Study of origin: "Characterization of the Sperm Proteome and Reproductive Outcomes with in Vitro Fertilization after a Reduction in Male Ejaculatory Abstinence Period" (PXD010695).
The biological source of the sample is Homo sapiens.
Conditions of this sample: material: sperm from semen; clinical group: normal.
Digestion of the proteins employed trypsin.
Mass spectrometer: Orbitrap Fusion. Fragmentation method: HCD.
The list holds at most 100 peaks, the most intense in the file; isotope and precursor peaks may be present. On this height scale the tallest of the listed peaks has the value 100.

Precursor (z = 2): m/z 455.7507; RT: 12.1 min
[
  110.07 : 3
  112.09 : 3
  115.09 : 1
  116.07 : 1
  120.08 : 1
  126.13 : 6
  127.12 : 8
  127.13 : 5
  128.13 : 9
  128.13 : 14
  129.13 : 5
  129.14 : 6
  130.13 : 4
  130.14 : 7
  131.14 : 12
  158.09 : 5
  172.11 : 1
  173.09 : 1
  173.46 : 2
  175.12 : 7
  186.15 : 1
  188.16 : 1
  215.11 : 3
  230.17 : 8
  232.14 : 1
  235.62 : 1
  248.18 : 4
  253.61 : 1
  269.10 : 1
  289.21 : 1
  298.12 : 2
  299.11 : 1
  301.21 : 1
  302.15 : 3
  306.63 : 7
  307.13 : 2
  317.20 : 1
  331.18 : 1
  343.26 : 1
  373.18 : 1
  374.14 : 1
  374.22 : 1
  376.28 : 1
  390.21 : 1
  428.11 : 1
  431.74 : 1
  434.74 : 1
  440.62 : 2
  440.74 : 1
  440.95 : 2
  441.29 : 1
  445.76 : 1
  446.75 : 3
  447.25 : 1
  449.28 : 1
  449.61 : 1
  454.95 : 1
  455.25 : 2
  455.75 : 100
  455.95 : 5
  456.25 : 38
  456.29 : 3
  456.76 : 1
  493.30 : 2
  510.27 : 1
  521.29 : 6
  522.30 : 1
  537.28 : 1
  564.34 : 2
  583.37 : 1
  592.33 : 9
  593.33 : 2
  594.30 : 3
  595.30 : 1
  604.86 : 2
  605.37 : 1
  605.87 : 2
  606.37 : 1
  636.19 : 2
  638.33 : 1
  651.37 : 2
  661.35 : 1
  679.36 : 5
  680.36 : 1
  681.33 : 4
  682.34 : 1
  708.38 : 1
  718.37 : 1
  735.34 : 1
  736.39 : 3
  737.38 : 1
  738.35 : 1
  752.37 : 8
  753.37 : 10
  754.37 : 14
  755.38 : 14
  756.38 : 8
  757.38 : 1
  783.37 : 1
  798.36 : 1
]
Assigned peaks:
Imm-R-17: 112.09
Imm-F: 120.08
tag reporter: 126.13
tag reporter: 127.12
tag reporter: 127.13
tag reporter: 128.13
tag reporter: 128.13
tag reporter: 129.13
tag reporter: 129.14
tag reporter: 130.13
tag reporter: 130.14
tag reporter: 131.14
y1-17: 158.09
y1: 175.12
y2-17: 215.11
intact tag: 230.17
y2: 232.14
a1: 289.21
y3-17: 302.15
b1: 317.20
y4-17: 373.18
b2: 374.22
y4: 390.21
prec-18^2: 446.75
prec-18^2 iso1: 447.25
prec^2: 455.75
prec^2 iso1: 456.25
prec^2 iso2: 456.76
a3: 493.30
b3: 521.29
b3 iso1: 522.30
y5: 537.28
a4: 564.34
b4: 592.33
b4 iso1: 593.33
y6: 594.30
y6 iso1: 595.30
a5: 651.37
b5-18: 661.35
b5: 679.36
b5 iso1: 680.36
b6-18: 718.37
Assignment: (tmt)-SGFASGR (high)
Modified residues: a TMT 6/10/11-plex tag on the N-terminus | Formula: C36[13C]4H64N11[15N]O12 | Explained intensity: 68% | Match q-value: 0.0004 | Protein: Probable ATP-dependent RNA helicase DDX4 (DDX4, Q9NQI0) | Observed mass: 909.487 Da | Order taken from the database: none